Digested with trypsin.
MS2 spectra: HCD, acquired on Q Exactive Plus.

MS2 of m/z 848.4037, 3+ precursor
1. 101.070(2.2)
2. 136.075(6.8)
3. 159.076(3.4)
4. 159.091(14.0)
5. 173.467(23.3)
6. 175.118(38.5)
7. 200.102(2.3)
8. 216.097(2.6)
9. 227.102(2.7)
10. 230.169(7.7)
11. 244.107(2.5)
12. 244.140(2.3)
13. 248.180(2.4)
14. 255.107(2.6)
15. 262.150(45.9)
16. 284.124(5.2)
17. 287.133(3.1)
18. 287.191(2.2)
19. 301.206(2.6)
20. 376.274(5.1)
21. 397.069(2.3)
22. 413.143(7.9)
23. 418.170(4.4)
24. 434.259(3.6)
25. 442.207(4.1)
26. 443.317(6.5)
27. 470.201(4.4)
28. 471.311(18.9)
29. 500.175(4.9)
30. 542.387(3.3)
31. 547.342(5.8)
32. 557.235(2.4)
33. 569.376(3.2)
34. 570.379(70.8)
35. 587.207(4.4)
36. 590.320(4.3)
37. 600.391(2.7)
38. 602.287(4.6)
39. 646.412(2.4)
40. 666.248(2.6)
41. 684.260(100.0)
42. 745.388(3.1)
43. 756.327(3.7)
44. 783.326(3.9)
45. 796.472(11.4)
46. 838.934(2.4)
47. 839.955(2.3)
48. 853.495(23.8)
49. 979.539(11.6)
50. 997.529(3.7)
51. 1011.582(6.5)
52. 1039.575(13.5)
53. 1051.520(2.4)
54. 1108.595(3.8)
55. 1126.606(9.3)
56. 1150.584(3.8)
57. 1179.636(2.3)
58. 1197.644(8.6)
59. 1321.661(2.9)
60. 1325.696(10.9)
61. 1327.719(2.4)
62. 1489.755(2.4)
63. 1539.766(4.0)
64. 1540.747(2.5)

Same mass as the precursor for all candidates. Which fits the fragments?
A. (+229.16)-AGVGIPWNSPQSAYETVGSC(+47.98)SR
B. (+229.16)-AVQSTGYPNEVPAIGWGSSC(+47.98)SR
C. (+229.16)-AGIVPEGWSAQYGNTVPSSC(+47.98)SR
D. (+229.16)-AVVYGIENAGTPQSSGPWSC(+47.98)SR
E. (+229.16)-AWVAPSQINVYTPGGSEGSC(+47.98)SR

(+229.16)-AGIVPEGWSAQYGNTVPSSC(+47.98)SR, choice C. Matched b and y ions: 5 for A, 6 for B, 16 for C, 5 for D and 5 for E.

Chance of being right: 90%
Peak annotations: y_1 175.12, y_2 262.15, y_3 413.14, y_4 500.18, y_5 587.21, y_6 684.26, y_7 783.33, b_1 301.21, b_3 471.31, b_4 570.38, b_6 796.47, b_7 853.50, b_8 1039.58, b_9 1126.61, b_10 1197.64, b_11 1325.70, y_2-H2O 244.14, y_6-H2O 666.25, b_9-H2O 1108.60, b_10-H2O 1179.64, a_3 443.32, a_4 542.39, a_8 1011.58, internal-SA 159.08, internal-AQ 200.10, internal-NT 216.10, internal-PE 227.10, internal-GW 244.11, internal-PEG 284.12, internal-SAQ 287.13, internal-PEGW 470.20, internal-PEGWS 557.24, imm. Q 101.07, imm. Y 136.08, imm. W 159.09, intact tag 230.17